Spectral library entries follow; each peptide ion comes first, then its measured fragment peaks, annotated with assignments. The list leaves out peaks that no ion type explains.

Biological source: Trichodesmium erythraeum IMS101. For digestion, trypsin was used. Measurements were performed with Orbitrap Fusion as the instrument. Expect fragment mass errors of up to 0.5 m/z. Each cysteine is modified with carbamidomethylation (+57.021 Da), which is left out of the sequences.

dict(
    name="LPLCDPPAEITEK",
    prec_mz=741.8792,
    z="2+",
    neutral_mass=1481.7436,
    m_z=[183.1,211.1,377.1,580.1,599.2,787.4,884.4,885.4,999.5,1159.5],
    ab=[34,16,12,10,14,15,100,33,18,11],
    ion=["a2+","b2+","y3+","y10++","b5+","y7+","y8+","y8+ isotope","y9+","y10+"]
)
Match confidence: 0.99

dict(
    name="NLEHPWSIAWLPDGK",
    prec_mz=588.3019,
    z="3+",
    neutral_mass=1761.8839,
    m_z=[159.1,187.1,200.2,204.1,228.1,319.1,398.1,416.2,417.2,466.2,494.1,511.3,525.1,529.3,715.3,777.3,786.4,846.4,847.3,864.3,865.4,1048.4],
    ab=[30,9,15,31,14,11,15,100,29,10,22,12,10,38,20,10,27,25,11,18,12,12],
    ion=["immonium W","y2-NH3+","a2+","y2+","b2+","y3+","y4-H2O+","y4+","y4+ isotope","a4+","b4+ or y9++","y5-H2O+","b9++","y5+","y6+","b6+","y7+","b7-H2O+","b7-H2O+ isotope","b7+","b7+ isotope","b9+"]
)
Match confidence: 0.99

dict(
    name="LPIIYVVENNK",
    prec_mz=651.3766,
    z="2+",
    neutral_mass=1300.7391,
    m_z=[183.2,211.2,261.2,324.3,358.2,375.2,409.3,437.3,486.2,487.3,488.2,504.3,586.3,603.3,604.3,685.4,702.4,703.4,865.4,866.4,978.5,979.5,1091.6],
    ab=[80,100,12,76,13,35,16,19,11,26,11,35,21,52,15,13,54,15,83,35,65,32,26],
    ion=["a2+","b2+","y2+","b3+","y3-NH3+","y3+","a4+","b4+","y4-H2O+","y4-NH3+","y4-NH3+ isotope","y4+","y5-NH3+","y5+","y5+ isotope","y6-NH3+","y6+","y6+ isotope","y7+","y7+ isotope","y8+","y8+ isotope","y9+"]
)
Match confidence: 0.99

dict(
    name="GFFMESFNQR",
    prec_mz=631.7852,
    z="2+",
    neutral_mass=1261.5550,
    m_z=[175.1,177.1,205.1,286.1,303.2,352.1,353.2,400.2,417.2,564.2,634.2,651.3,652.3,762.3,780.4,781.3,893.4,911.4,912.4,1058.4,1059.5],
    ab=[11,31,16,5,6,15,3,6,10,15,6,57,15,13,100,30,5,62,25,24,10],
    ion=["y1+","a2+","b2+","y2-NH3+","y2+","b3+","b3+ isotope","y3-NH3+","y3+","y4+","y5-NH3+","y5+","y5+ isotope","y6-H2O+","y6+","y6+ isotope","y7-H2O+","y7+","y7+ isotope","y8+","y8+ isotope"]
)
Match confidence: 0.99

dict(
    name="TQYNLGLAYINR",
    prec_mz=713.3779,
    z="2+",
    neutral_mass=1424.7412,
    m_z=[136.1,175.1,230.1,272.1,289.1,393.2,402.3,507.2,565.3,636.3,637.3,732.3,749.4,750.4,806.5,807.4,919.5,920.5,1016.5,1033.6,1034.5,1179.6,1196.6,1197.6],
    ab=[12,8,46,6,8,7,8,6,22,32,9,7,18,9,100,38,28,12,8,40,21,7,67,43],
    ion=["immonium Y","y1+","b2+","y2-NH3+","y2+","b3+","y3+","b4+","y4+","y5+","y5+ isotope","y6-NH3+","y6+","y6+ isotope","y7+","y7+ isotope","y8+","y8+ isotope","y9-NH3+","y9+","y9+ isotope","y10-NH3+","y10+","y10+ isotope"]
)
Match confidence: 0.99